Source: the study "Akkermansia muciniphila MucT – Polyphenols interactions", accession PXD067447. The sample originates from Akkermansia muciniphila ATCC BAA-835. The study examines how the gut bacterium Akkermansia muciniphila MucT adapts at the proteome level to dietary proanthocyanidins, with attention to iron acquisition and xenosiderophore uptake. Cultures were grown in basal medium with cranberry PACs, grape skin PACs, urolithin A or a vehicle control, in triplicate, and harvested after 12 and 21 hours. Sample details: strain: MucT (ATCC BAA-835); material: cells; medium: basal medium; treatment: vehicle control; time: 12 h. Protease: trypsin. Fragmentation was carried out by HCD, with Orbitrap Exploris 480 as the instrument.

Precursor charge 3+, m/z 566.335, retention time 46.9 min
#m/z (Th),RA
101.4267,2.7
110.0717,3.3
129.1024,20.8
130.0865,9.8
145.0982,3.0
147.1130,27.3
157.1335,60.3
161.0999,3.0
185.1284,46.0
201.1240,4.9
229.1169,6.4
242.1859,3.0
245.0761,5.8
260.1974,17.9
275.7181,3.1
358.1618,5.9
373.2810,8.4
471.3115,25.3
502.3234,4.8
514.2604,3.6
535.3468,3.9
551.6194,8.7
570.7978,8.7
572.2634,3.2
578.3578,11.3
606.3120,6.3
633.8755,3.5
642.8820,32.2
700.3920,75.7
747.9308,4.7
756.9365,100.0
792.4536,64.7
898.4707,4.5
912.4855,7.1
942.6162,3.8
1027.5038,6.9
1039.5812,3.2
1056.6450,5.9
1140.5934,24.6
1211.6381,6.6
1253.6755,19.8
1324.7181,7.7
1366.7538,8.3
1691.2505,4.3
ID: LAIDEVDARIVELLK
Confidence: 0.99
Mods: none | Share of listed intensity explained: 80% | Bond coverage: 11 of 14 | From protein: Bifunctional chorismate mutase/prephenate dehydratase (Amuc_0009, B2UL67) | Protein positions: 36-50 | Order not shown by the fragments: A8-V11
Identified fragments: 147.1130 -> y1, 260.1974 -> y2, 373.2810 -> y3, 502.3234 -> y4, 471.3115 -> y8²⁺, 1056.6450 -> y9, 578.3578 -> y10²⁺, 642.8820 -> y11²⁺, 700.3920 -> y12²⁺, 756.9365 -> y13²⁺, 792.4536 -> y14²⁺, 185.1284 -> b2, 1324.7181 -> b12, 129.1024 -> y1-H2O, 130.0865 -> y1-NH3, 242.1859 -> y2-H2O, 633.8755 -> y11-H2O²⁺, 747.9308 -> y13-H2O²⁺, 157.1335 -> a2, 201.1240 -> internal ID-CO, 229.1169 -> internal ID, 245.0761 -> internal DE, 358.1618 -> internal IDE